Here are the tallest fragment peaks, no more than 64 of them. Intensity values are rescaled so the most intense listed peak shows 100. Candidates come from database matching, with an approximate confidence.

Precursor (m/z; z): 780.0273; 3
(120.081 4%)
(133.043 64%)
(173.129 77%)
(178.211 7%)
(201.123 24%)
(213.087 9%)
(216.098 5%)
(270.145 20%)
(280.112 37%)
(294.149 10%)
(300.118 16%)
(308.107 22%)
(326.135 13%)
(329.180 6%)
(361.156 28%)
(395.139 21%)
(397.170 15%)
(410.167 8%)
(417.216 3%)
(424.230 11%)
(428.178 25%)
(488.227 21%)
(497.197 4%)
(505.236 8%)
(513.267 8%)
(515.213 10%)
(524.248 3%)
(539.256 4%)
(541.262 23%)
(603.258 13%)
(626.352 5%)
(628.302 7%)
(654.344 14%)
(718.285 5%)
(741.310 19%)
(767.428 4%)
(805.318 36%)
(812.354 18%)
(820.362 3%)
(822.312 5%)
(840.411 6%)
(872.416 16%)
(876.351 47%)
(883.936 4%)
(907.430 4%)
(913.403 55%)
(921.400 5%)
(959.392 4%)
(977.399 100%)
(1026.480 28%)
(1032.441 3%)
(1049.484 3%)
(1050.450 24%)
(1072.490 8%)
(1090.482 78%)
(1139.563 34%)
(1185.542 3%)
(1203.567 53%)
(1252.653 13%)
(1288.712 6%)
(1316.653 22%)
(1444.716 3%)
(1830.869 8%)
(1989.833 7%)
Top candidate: SLC(cam)FSPDSQLLLTASDDGHM(ox)K
Estimated confidence: 99%
Calculated mass: 2337.0617 Da; Explained intensity: 83%; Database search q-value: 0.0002; Measured neutral mass: 2337.060 Da; Order taken from the database: S1-L2, P6-S8, G18-H19, M20-K21
Assignments: [(977.399, "y9"), (1090.482, "y10"), (173.129, "a2"), (133.043, "imm C(cam)"), (913.403, "y9-CH4SO"), (1203.567, "y11"), (876.351, "y8"), (280.112, "internal C(cam)F-CO"), (805.318, "y7"), (1139.563, "y11-CH4SO"), (361.156, "b3"), (1026.480, "y10-CH4SO"), (428.178, "internal PDSQ"), (201.123, "b2"), (541.262, "internal PDSQL"), (1316.653, "y12"), (308.107, "internal C(cam)F"), (488.227, "y4"), (395.139, "internal C(cam)FS"), (812.354, "y8-CH4SO"), (872.416, "y16++"), (300.118, "internal SPD"), (654.344, "internal PDSQLL"), (1252.653, "y12-CH4SO"), (603.258, "y5"), (424.230, "y4-CH4SO"), (294.149, "y2"), (213.087, "internal PD"), (1830.869, "y17"), (1072.490, "y10-H2O"), (840.411, "y16-CH4SO++"), (329.180, "internal SQL"), (718.285, "y6"), (216.098, "internal SQ"), (539.256, "y5-CH4SO"), (907.430, "y17-NH3++"), (959.392, "y9-H2O"), (120.081, "imm F"), (1444.716, "y13"), (1185.542, "y11-H2O")]

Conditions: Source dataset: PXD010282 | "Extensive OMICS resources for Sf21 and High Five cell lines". Species listed for the study: Spodoptera frugiperda and Trichoplusia ni. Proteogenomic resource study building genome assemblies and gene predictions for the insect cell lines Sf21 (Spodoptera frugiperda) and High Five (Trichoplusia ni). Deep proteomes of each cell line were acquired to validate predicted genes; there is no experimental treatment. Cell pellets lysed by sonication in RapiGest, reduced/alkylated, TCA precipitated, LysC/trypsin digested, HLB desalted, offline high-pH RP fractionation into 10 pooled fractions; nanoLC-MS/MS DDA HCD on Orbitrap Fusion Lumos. Sample conditions: strain: High Five; material: cells; extract: tryptic peptides, high pH reversed-phase prefractionated; method: MaxQuant Andromeda peak list, HCD FTMS. The peptides come from proteins digested with trypsin. Charge deconvolution was applied to those fragments whose charge was readable.